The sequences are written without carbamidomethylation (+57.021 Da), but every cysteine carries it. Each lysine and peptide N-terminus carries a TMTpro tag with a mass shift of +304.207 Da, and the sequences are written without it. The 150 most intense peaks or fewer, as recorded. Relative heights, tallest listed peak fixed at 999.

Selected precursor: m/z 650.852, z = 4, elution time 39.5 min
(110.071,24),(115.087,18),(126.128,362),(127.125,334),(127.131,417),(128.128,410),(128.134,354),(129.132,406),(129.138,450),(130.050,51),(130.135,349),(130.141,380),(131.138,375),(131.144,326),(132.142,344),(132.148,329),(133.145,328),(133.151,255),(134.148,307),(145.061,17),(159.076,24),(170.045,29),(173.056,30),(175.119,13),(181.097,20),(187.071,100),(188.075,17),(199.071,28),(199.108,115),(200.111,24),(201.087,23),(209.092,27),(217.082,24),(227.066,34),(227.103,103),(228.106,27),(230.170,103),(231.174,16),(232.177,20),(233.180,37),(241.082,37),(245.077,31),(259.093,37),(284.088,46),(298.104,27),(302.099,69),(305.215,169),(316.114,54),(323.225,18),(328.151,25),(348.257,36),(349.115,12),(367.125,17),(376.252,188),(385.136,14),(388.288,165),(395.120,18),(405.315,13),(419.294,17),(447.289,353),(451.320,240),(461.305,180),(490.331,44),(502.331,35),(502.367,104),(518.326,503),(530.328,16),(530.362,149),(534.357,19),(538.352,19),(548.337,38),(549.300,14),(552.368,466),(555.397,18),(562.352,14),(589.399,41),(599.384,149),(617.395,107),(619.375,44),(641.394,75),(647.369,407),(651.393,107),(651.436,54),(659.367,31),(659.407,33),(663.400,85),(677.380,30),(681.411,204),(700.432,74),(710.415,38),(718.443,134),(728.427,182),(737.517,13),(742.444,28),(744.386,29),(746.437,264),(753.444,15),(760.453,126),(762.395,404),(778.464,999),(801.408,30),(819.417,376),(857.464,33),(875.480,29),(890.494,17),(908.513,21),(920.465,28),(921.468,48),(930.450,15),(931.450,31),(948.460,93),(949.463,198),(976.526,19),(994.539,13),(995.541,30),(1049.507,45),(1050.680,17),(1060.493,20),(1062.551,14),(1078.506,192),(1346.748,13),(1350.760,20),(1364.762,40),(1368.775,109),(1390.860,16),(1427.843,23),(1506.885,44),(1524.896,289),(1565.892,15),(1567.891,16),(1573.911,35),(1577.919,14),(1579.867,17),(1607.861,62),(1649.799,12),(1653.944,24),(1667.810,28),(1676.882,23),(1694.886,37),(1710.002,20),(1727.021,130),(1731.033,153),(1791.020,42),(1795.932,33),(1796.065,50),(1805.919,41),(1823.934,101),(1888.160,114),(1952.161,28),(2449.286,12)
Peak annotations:
126.128 → reporter
127.125 → reporter
127.131 → reporter
128.128 → reporter
128.134 → reporter
129.132 → reporter
129.138 → reporter
130.135 → reporter
130.141 → reporter
131.138 → reporter
131.144 → reporter
132.142 → reporter
132.148 → reporter
133.145 → reporter
133.151 → reporter
134.148 → reporter
145.061 → internal-DG-CO
159.076 → internal-GE-CO
173.056 → internal-DG
187.071 → internal-GE
188.075 → internal-GE iso1
199.071 → internal-SE-H2O
199.108 → internal-EP-CO
200.111 → internal-EP-CO iso1
201.087 → internal-AE
209.092 → internal-EP-H2O
217.082 → internal-SE
227.066 → internal-ED-H2O
227.103 → internal-EP
228.106 → internal-EP iso1
241.082 → internal-EE-H2O
245.077 → internal-ED
259.093 → internal-EE
284.088 → internal-EDG-H2O
298.104 → internal-AED-H2O
302.099 → internal-EDG
305.215 → cleaved tag
316.114 → internal-AED
328.151 → internal-PET
348.257 → a1
376.252 → b1
419.294 → a2
447.289 → b2
451.320 → y1
490.331 → a3
502.367 → internal-PK-CO
518.326 → b3
530.362 → internal-PK
534.357 → y2-H2O
552.368 → y2
599.384 → internal-PKS-H2O
617.395 → internal-PKS
619.375 → a4
641.394 → internal-EPK-H2O
647.369 → b4
659.407 → internal-EPK
663.400 → y3-H2O
681.411 → y3
744.386 → b5-H2O
746.437 → internal-EPKS
753.444 → y8-H2O^2
760.453 → y4-H2O
762.395 → b5
778.464 → y4
801.408 → b6-H2O
819.417 → b6
920.465 → a7
930.450 → b7-H2O
948.460 → b7
976.526 → y6-H2O
994.539 → y6
1805.919 → b12-NH3
Candidate sequences: {"AAAEDGEEPKSEPETK": "near certain, 99%"}
Mods: only the fixed ones
Explained intensity: 76%
Cleavages seen: 12 of 15
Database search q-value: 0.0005
Residues the ladder does not order: E8-K10, S11-E12

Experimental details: Sample origin: Rattus norvegicus. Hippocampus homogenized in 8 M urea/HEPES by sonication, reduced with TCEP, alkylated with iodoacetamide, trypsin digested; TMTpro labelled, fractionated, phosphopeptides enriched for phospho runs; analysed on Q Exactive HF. Experimental condition: material: hippocampus; time: young adult (8 weeks old at start); tmt mix: ethanol gavage and water gavage rats; fraction: 12. Enzymatic digestion was performed using trypsin. The experiment used Q Exactive HF as its mass spectrometer.